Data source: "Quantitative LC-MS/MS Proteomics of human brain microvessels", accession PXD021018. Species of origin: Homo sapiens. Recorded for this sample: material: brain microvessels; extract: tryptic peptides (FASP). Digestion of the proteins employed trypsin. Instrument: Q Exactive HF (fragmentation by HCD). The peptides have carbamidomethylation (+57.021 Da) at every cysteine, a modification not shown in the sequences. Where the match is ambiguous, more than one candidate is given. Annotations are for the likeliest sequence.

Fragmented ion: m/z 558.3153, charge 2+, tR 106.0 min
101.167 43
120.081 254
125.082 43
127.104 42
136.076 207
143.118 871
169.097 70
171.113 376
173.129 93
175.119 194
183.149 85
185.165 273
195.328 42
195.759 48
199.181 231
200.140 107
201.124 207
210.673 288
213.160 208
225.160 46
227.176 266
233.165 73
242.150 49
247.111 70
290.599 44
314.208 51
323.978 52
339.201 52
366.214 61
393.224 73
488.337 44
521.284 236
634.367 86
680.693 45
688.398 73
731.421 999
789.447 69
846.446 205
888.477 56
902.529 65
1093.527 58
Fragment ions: y1 +R (175.119), y3 +FA (393.224), y4 +Q (521.284), y5 +I (634.367), y6 +P (731.421), y6++ (366.214), y7 +D (846.446), b2 +GL (171.113), a2 (143.118), internal LV-CO (185.165), internal LV (213.160), internal IQ (242.150), internal PIQ (339.201), F immonium (120.081)
Peptide: GLVDPIQFAR
Conf.: very strong
Modifications: none; Chemical formula: C51H82N14O14; Monoisotopic mass: 1114.6135 Da; Mass error: +2.3 ppm; Share of listed intensity explained: 61%; Cleavages seen: 7 of 9; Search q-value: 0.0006; Taxon: Homo sapiens; Stretches of unproven order: G1-L2, F8-A9